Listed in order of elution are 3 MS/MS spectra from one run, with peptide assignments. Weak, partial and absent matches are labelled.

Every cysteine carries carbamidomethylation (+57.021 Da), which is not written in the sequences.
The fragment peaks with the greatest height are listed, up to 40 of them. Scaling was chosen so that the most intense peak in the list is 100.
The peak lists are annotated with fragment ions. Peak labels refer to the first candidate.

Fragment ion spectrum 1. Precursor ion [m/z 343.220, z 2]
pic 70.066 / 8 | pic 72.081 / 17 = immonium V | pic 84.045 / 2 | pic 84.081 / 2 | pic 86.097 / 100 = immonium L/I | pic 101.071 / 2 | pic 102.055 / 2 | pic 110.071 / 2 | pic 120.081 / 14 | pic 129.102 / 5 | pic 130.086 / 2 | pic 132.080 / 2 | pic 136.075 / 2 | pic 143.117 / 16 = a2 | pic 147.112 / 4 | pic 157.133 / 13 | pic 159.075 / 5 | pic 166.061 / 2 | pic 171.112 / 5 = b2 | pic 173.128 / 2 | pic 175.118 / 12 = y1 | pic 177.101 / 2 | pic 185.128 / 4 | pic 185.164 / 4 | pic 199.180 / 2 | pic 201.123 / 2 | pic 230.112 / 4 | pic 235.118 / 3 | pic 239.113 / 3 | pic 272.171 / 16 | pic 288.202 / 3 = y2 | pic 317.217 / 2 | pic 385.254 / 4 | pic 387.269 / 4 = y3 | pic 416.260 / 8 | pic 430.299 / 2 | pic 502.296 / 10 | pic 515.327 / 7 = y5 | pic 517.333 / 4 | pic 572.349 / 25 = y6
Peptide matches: {"LGGAVLR": "75%"}
Neutral mass: 684.425 Da

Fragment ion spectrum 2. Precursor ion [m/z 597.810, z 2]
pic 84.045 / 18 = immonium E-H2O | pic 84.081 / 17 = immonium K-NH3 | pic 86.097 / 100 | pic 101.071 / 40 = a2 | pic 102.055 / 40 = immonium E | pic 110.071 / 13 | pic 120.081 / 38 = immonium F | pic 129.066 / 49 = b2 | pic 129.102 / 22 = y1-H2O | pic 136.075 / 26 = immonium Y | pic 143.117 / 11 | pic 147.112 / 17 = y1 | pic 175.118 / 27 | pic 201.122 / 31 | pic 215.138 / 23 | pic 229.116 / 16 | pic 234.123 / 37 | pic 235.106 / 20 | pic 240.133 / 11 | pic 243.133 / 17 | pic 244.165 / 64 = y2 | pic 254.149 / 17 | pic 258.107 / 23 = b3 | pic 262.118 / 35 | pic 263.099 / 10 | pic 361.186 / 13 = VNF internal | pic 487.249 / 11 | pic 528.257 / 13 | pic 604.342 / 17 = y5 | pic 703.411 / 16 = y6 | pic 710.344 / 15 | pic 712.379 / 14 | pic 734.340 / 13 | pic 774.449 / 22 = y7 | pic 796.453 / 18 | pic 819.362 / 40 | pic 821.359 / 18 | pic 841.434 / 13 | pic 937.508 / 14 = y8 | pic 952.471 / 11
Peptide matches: {"GAEYAVNFVPK": "95%"}
PTMs: none | Bond coverage: 7 of 10 | Neutral mass: 1193.605 Da

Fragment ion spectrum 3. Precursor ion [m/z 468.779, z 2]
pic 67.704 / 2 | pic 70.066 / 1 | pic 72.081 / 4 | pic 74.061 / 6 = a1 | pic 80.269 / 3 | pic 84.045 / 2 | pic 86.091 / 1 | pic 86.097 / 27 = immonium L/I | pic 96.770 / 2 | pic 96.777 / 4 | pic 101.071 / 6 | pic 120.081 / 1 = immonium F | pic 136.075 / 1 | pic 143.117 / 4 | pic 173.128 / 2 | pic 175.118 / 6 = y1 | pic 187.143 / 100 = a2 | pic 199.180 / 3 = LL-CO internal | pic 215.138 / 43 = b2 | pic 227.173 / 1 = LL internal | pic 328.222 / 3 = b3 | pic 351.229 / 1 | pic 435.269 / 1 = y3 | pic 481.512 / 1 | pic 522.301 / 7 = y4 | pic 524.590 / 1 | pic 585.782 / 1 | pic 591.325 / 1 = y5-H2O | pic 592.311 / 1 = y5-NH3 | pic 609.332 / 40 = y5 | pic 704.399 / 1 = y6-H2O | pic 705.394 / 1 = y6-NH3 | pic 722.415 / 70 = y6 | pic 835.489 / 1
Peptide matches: {"TLLSSFLR": "95%"}
PTMs: none | Bond coverage: 5 of 7 | Neutral mass: 935.543 Da

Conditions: The digestion used trypsin. Spectra were recorded on Q Exactive using HCD fragmentation.